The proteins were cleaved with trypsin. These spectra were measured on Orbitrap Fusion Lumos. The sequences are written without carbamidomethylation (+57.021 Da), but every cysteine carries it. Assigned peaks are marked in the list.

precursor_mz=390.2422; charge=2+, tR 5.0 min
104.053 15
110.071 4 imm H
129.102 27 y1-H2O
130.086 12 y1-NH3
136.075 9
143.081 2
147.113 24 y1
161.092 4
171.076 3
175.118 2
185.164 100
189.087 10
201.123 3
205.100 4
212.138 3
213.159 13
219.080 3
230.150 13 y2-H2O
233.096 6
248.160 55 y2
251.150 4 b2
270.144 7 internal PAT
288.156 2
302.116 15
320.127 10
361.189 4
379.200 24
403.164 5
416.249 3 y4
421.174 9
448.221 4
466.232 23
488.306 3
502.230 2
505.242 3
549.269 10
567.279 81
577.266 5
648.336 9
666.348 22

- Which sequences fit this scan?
  IHLPATK, 90%

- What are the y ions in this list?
  y1, y2 and y4.

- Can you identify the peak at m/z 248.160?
  The ion y2 accounts for m/z 248.160: the last 2 residues (TK), charge 1+.

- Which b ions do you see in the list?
  b2.

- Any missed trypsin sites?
  There are none.